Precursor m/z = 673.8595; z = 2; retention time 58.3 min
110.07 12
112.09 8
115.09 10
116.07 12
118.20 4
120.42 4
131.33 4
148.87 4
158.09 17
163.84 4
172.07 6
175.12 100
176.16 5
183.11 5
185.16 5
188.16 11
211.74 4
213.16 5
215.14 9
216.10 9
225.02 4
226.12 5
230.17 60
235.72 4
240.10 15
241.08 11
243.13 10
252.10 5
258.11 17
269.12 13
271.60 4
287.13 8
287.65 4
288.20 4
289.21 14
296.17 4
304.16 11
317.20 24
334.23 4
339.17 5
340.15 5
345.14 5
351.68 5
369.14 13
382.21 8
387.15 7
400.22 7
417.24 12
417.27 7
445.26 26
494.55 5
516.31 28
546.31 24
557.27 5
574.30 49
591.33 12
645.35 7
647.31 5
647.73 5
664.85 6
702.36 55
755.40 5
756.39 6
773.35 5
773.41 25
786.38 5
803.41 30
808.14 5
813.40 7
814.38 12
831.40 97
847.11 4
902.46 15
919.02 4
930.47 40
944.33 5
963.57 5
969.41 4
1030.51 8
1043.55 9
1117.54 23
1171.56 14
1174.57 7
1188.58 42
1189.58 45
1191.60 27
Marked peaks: immonium R-NH3 (112.09); y1-NH3 (158.09); y1 (175.12); internal-VL-CO (185.16); internal-VL (213.16); internal-LE-CO (215.14); cleaved tag (230.17); internal-QE-H2O (240.10); internal-LE (243.13); internal-QE (258.11); y2-NH3 (287.13); a1 (289.21); y2 (304.16); b1 (317.20); internal-EQE-H2O (369.14); internal-EQE (387.15); y3-NH3 (400.22); y3 (417.24); a2 (417.27); b2 (445.26); y4 (516.31); a3 (546.31); b3-NH3 (557.27); b3 (574.30); y5 (645.35); prec-H2O²⁺ (664.85); b4 (702.36); y6-H2O (755.40); y6-NH3 (756.39); y6 (773.41); a5 (803.41); b5-H2O (813.40); b5-NH3 (814.38); b5 (831.40); b6 (930.47); y8 (1030.51); b7 (1043.55)
Match: [TMT6plex]-SQEQEVLER
Posterior probability: 99%
Close rivals: n/a
Modifications: a TMT 6/10/11-plex tag on the N-terminus; Calculated mass: 1345.7040 Da; Mass error: +0.3 ppm; Explained intensity: 65%; Bonds covered: 8 of 8; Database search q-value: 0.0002; Protein match: Apoptotic chromatin condensation inducer in the nucleus (ACIN1, Q9UKV3); Location: 328-336; Organism: Homo sapiens; Order taken from the database: none

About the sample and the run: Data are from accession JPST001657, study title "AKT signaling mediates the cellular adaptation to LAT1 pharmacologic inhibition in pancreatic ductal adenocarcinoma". Species of origin: Homo sapiens. The digestion used trypsin. Tandem mass spectra were obtained on Q Exactive.